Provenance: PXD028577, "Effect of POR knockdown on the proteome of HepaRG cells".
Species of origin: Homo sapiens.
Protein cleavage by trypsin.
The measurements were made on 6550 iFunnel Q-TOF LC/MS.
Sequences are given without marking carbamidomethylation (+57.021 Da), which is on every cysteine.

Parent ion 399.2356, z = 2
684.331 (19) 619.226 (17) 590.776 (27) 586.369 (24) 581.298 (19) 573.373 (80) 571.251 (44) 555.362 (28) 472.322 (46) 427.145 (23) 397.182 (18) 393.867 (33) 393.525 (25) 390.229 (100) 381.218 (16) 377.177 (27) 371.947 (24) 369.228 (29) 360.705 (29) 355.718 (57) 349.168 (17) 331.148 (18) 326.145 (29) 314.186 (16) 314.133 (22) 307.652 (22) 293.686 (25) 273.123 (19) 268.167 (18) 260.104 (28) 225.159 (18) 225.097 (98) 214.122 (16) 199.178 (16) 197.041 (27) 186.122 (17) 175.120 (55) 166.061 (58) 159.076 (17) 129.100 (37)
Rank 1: SHTALLR [very high]
Mods: none
Calculated mass: 796.4555 Da
Bond coverage: 5 of 6
Source protein: Lysosome-associated membrane glycoprotein 2 (LAMP2, P13473)
Protein positions: 267-273
Protein's organism: Homo sapiens
Annotated peaks: 175.12 [y1+], 225.10 [b2+], 326.15 [b3+], 355.72 [y6++], 390.23 [precursor-H2O++], 397.18 [b4+], 472.32 [y4+], 555.36 [y5-H2O+], 573.37 [y5+]